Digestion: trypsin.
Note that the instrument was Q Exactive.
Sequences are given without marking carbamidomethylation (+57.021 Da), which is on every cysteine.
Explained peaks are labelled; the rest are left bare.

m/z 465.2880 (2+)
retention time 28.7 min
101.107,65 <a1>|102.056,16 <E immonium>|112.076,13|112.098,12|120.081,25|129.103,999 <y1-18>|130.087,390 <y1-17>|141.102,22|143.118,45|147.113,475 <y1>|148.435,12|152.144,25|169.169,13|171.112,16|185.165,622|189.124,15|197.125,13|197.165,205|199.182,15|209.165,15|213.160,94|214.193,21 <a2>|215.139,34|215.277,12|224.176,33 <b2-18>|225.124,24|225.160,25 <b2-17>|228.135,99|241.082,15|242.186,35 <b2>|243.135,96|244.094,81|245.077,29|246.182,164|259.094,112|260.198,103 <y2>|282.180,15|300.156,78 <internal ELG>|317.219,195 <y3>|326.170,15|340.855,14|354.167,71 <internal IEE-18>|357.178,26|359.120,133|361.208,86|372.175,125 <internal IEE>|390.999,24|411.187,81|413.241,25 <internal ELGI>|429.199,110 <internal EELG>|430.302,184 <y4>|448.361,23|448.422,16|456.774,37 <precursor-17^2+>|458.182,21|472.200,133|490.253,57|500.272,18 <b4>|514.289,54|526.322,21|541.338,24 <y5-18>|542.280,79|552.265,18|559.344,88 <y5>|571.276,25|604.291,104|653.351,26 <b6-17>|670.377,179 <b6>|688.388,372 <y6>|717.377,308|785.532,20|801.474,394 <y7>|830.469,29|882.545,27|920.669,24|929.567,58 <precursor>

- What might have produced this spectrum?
  KIEELGIK
Chance of being right: 0.98
Runners-up: none in contention
Probably co-isolated: VILNEDVK/2 at m/z 465.27, with b2 (213.160), y2 (246.182), y3 (361.208), y4 (490.253), y5 (604.291), y6 (717.377)